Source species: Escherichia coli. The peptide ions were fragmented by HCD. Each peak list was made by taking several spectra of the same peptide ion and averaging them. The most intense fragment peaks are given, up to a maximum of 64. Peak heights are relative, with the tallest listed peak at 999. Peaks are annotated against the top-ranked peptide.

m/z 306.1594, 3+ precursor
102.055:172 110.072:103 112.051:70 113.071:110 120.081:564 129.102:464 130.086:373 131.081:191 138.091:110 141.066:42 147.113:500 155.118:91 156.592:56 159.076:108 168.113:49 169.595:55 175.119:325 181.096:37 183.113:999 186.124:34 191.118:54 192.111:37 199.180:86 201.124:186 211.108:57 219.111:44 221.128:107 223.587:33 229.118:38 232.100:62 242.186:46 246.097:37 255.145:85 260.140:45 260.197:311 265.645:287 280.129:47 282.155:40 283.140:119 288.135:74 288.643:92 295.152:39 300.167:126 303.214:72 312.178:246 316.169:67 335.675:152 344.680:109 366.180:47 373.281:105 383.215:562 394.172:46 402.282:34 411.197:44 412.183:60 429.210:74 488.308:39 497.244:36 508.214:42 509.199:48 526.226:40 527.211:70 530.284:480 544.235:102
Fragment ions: 102.06 [a1] | 110.07 [imm. H] | 120.08 [imm. F] | 131.08 [internal GT-CO] | 141.07 [internal GT-H2O] | 156.59 [y2(2+)] | 159.08 [internal GT] | 175.12 [y1] | 191.12 [internal FA-CO] | 192.11 [y3(2+)] | 201.12 [a2] | 211.11 [b2-H2O] | 219.11 [internal FA] | 229.12 [b2] | 265.65 [y4(2+)] | 295.15 [y2-NH3] | 312.18 [y2] | 316.17 [y5(2+)] | 335.68 [y6-H2O(2+)] | 344.68 [y6(2+)] | 383.22 [y3] | 530.28 [y4]
Top hit: EVGTFAHR 0.99
Matched intensity: 44%; Protein: Periplasmic nitrate reductase (napA, P33937); Location: 419-426; Protein's organism: Escherichia coli